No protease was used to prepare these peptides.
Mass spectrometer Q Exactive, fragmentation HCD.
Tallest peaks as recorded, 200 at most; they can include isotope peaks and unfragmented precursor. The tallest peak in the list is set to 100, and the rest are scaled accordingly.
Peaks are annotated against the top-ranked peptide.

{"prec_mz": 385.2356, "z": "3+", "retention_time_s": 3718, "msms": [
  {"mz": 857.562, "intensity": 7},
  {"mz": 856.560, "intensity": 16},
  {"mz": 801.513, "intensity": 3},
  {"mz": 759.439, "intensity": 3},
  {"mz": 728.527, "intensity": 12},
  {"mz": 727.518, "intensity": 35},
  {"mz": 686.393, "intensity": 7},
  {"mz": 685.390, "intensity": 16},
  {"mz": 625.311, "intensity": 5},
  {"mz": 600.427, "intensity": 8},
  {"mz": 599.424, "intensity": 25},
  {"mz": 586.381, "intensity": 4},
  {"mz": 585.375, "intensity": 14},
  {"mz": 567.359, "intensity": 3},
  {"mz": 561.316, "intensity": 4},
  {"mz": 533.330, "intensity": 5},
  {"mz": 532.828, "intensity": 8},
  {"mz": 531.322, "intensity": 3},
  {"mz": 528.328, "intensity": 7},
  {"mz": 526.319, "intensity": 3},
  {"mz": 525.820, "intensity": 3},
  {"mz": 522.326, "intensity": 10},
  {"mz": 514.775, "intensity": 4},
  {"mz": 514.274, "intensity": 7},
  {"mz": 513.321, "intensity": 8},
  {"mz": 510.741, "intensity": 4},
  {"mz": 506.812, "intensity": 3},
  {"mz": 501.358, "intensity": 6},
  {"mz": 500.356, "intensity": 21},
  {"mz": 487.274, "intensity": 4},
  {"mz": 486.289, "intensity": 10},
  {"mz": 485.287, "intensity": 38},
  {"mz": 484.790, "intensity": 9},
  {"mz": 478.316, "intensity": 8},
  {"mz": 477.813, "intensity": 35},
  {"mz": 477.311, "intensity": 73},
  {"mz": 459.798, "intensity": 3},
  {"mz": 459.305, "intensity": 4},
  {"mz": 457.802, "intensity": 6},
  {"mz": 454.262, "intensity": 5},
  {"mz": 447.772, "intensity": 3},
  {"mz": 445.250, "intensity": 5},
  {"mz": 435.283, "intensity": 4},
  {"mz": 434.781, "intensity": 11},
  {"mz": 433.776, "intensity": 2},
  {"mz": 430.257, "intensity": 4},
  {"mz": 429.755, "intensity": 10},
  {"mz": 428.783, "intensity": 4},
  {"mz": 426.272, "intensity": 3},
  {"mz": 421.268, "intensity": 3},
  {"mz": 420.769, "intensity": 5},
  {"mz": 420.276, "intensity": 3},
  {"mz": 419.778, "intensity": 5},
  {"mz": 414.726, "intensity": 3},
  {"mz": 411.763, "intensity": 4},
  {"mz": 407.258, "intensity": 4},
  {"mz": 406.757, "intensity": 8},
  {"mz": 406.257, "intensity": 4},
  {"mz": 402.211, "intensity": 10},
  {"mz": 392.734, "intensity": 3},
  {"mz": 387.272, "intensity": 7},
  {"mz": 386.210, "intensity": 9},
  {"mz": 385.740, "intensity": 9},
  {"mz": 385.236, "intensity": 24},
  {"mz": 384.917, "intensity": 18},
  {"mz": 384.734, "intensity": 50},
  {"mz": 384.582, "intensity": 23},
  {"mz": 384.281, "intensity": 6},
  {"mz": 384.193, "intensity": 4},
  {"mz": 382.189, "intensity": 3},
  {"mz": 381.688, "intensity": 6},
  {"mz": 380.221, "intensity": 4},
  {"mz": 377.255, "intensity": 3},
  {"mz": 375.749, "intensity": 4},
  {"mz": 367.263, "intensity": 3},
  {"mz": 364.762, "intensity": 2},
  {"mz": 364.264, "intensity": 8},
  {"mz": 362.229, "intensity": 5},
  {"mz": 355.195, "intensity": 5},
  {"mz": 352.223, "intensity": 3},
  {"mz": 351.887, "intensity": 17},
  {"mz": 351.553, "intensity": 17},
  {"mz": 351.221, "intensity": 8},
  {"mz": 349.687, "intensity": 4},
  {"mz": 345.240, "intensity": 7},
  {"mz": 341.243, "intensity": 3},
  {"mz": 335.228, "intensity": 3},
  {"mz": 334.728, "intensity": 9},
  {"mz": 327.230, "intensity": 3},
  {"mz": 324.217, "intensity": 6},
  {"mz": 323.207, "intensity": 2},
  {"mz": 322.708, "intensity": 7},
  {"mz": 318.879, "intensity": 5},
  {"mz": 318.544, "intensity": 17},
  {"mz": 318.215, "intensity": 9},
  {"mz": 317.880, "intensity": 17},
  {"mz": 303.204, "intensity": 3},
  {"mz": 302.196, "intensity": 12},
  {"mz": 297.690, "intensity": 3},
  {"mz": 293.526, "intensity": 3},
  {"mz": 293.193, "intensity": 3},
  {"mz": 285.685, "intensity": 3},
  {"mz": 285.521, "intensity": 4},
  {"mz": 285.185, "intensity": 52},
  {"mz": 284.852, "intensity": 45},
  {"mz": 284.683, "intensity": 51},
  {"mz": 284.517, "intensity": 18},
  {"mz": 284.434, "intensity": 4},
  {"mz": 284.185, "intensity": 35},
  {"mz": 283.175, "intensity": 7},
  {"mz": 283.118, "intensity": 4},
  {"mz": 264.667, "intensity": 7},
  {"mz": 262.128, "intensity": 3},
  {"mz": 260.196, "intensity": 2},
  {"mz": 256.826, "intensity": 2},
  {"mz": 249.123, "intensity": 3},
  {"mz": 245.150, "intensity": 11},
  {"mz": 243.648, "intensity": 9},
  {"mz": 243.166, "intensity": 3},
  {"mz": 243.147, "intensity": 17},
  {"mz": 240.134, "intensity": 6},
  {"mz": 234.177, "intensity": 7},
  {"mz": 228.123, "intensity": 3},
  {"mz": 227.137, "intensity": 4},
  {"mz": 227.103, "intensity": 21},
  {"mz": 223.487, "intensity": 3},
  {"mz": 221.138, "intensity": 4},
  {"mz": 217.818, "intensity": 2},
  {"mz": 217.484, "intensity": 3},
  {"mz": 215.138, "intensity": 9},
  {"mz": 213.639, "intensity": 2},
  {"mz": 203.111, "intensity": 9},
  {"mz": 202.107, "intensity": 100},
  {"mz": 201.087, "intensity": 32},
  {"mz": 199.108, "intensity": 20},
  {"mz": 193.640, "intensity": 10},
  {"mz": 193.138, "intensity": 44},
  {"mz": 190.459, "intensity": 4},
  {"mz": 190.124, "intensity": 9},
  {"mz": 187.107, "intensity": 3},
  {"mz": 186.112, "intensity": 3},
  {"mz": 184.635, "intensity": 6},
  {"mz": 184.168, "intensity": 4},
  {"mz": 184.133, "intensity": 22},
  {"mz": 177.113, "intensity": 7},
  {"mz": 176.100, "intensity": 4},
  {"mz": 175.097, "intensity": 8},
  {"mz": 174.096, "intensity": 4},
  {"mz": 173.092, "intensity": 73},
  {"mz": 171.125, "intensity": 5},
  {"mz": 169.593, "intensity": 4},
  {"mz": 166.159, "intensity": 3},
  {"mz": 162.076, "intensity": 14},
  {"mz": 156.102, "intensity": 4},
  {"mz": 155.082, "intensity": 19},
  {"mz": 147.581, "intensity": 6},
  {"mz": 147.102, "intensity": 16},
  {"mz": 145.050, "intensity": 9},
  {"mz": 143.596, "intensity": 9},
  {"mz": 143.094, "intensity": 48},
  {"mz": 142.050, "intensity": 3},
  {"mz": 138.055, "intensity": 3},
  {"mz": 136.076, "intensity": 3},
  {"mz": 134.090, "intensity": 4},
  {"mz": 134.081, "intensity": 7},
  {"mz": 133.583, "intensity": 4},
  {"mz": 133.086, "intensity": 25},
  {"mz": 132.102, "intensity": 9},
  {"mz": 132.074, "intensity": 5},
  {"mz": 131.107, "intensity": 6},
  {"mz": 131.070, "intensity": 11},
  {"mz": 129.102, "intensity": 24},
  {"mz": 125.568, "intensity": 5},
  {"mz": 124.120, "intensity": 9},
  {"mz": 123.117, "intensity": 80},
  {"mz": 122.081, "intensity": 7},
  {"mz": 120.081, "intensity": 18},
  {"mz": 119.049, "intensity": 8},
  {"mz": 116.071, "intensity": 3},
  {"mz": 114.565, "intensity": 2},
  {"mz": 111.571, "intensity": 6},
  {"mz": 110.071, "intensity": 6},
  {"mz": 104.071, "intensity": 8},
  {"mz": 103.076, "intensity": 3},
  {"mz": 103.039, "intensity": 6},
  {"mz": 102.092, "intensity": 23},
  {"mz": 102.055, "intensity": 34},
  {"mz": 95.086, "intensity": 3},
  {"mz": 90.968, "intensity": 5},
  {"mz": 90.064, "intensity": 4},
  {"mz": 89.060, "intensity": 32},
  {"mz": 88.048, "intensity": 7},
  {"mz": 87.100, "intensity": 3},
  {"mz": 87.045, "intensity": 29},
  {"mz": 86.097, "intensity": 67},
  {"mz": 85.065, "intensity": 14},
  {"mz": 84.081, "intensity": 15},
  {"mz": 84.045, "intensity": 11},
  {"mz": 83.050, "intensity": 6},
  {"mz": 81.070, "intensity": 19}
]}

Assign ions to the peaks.
immonium E-H2O = 84.045 | immonium K-NH3 = 84.081 | immonium L/I = 86.097 | immonium L/I iso1 = 87.100 | immonium E = 102.055 | y(1) = 132.102 | a(2) = 173.092 | a(2) iso1 = 174.096 | b(2) = 201.087 | y(8)+++ = 318.544 | y(8)+++ iso1 = 318.879 | internal-PEK = 355.195 | y(6)++ = 364.264 | y(6)++ iso1 = 364.762 | prec+++ = 385.236 | y(3) = 387.272 | y(7)-H2O++ = 419.778 | y(7)-H2O++ iso1 = 420.276 | y(7)++ = 428.783 | y(8)++ = 477.311 | y(8)++ iso1 = 477.813 | y(8)++ iso2 = 478.316 | y(4) = 500.356 | y(4) iso1 = 501.358 | y(9)-H2O++ = 532.828 | y(9)-H2O++ iso1 = 533.330 | y(5) = 599.424 | y(5) iso1 = 600.427 | y(6) = 727.518 | y(6) iso1 = 728.527 | y(7) = 856.560 | y(7) iso1 = 857.562

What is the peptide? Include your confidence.
AEPEKVLRVL
ID confidence: 99%